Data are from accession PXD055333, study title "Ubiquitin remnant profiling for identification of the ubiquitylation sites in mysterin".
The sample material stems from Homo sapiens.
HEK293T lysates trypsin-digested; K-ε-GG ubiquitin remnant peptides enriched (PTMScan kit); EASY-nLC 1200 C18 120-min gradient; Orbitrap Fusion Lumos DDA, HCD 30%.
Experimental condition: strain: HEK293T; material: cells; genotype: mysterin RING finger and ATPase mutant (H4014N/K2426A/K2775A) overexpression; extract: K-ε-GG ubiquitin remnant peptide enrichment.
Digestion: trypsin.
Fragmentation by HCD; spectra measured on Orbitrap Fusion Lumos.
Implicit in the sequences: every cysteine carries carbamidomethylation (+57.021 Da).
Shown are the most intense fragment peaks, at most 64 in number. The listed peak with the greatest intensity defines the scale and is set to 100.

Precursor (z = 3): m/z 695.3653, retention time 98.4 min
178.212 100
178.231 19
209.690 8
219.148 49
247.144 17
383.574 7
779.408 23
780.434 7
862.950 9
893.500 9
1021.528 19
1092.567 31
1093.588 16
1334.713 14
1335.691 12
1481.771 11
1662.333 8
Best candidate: FVADGIFK[GG]AELNEFLTR [90%]
PTMs: a diglycine remnant of ubiquitin on K8
Elemental formula: C96H146N24O28
Calculated mass: 2083.0738 Da
Precursor error: +0.1 ppm
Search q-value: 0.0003
Taxon: Homo sapiens
Neutral mass: 2083.074 Da
Matched peaks: 219.148 (a2); 247.144 (b2); 779.408 (y6); 1021.528 (y8); 1092.567 (y9); 1334.713 (y10); 1481.771 (y11)